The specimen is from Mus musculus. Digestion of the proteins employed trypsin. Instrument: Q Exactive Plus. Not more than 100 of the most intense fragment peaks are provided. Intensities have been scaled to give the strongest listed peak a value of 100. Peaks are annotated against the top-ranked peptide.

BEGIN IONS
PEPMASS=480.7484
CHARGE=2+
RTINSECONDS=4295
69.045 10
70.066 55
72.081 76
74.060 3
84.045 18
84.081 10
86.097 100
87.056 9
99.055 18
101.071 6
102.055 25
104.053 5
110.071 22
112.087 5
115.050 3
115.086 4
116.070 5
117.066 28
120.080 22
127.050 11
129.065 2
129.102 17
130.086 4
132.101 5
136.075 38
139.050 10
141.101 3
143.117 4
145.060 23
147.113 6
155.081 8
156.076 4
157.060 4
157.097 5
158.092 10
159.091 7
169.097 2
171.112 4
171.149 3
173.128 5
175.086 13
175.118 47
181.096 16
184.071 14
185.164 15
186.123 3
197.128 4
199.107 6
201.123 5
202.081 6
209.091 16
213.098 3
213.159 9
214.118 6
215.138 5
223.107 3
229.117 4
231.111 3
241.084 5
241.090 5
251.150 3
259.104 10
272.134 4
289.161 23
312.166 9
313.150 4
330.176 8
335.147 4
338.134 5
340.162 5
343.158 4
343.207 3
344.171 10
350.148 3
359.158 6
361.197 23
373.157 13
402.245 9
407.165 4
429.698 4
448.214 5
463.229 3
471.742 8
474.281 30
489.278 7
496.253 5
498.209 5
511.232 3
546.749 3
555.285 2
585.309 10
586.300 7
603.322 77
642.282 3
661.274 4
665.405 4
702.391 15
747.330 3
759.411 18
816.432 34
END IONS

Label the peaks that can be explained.
175.12	y1
361.20	y2
474.28	y3
603.32	y4
702.39	y5
759.41	y6
816.43	y7
145.06	b2
202.08	b3
259.10	b4
158.09	y1-NH3
344.17	y2-NH3
585.31	y4-H2O
586.30	y4-NH3
127.05	b2-H2O
184.07	b3-H2O
241.09	b4-H2O
340.16	b5-H2O
117.07	a2
471.74	precursor-H2O++
87.06	int. GG-CO
115.05	int. GG
129.10	int. GV-CO
157.10	int. GV
201.12	int. VE-CO
214.12	int. GGV
229.12	int. VE
343.16	int. GGVE
72.08	V immonium
84.05	E-H2O immonium
86.10	L/I immonium
102.06	E immonium
112.09	R-NH3 immonium
159.09	W immonium

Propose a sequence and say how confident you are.
GSGGVEIWR, probability 0.99

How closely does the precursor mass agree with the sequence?
Compared with the calculated m/z (480.7485), the error amounts to -0.2 ppm.

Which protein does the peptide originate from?
Scinderin (Scin, Q60604), residues 394 to 402.

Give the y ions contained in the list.
y1, y2, y3, y4, y5, y6 and y7.